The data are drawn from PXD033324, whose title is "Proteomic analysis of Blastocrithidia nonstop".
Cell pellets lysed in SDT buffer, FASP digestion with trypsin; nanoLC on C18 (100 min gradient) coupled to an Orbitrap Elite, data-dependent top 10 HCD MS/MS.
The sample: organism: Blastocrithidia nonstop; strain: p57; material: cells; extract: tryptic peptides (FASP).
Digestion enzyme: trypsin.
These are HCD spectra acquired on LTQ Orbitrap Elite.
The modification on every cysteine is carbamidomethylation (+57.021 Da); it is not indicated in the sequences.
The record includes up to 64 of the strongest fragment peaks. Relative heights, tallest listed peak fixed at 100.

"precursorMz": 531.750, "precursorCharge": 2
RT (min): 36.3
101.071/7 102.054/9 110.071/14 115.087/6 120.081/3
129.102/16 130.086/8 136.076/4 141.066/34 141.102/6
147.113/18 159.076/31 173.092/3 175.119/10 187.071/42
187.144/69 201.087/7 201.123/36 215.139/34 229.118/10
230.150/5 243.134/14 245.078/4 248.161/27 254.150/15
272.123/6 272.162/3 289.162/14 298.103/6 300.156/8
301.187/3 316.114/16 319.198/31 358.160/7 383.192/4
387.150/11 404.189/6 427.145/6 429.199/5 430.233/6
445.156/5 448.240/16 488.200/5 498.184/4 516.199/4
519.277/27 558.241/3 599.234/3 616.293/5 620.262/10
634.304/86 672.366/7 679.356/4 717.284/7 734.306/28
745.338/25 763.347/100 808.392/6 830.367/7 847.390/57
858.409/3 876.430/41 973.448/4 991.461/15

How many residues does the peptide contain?
It has 10 residues.

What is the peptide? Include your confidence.
  ADLEDAEATK (confidence 0.99)

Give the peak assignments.
Imm-E	102.054
y1-H2O	129.102
y1-NH3	130.086
y1	147.113
a2	159.076
internal AT	173.092
b2	187.071
internal AE	201.087
internal DL-CO	201.123
internal LE-CO	215.139
internal DL	229.118
y2-H2O	230.150
internal LE	243.134
internal ED	245.078
y2	248.161
internal AEA	272.123
a3	272.162
internal EDA-H2O	298.103
b3	300.156
y3-H2O	301.187
internal EDA	316.114
y3	319.198
internal DLE	358.160
internal DAEA	387.150
b4	429.199
y4-H2O	430.233
internal EDAE	445.156
y4	448.240
y5	519.277
y6-H2O	616.293
y6	634.304
y7-H2O	745.338
y7	763.347
y8	876.430
y9-H2O	973.448
y9	991.461

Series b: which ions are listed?
b2, b3 and b4.

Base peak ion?
At m/z 763.347 the ion is y7, which denotes the last 7 residues (EDAEATK), charge 1+.

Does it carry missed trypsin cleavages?
None.

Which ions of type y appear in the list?
y1, y2, y3, y4, y5, y6, y7, y8 and y9.